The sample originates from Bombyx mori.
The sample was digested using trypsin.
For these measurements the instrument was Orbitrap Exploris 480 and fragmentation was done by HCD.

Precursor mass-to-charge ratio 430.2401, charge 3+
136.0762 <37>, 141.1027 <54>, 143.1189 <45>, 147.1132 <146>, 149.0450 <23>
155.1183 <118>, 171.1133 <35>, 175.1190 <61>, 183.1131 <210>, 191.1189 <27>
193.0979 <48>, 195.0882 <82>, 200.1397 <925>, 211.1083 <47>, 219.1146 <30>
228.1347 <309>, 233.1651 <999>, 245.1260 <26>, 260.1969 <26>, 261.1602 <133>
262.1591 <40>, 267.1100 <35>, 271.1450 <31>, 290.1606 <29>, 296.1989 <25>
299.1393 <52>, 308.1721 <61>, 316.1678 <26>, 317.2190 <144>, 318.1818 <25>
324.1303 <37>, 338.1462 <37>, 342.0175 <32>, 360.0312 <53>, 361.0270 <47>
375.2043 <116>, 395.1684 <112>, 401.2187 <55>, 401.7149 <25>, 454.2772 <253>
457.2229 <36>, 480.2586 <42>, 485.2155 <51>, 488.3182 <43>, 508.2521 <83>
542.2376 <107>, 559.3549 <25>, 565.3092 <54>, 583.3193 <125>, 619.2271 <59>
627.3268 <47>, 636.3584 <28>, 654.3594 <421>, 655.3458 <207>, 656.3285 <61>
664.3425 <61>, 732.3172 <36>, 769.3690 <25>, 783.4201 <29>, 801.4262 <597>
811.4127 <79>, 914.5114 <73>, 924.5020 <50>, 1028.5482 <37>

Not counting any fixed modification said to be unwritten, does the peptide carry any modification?
No.

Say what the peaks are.
147.11: y1, 260.20: y2, 317.22: y3, 454.28: y4, 583.32: y5, 654.36: y6, 801.43: y7, 401.22: y7²⁺, 914.51: y8, 1028.55: y9, 261.16: b2, 375.20: b3, 565.31: y5-H2O, 783.42: y7-H2O, 233.17: a2, 143.12: int GI-CO, 171.11: int GI, 191.12: int FA-CO, 195.09: int HG, 200.14: int IN-CO, 219.11: int FA, 228.13: int IN, 267.11: int EH, 308.17: int HGI, 324.13: int EHG, 338.15: int AEH, 395.17: int AEHG, 485.22: int FAEH

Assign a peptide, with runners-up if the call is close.
  FINLFAEHGIK: 99%

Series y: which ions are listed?
y1, y2, y3, y4, y5, y6, y7, y8 and y9.

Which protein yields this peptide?
Transaldolase (Q1HPK3), residues 125 to 135.

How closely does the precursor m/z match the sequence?
The error is +0.7 ppm relative to the theoretical m/z of 430.2398.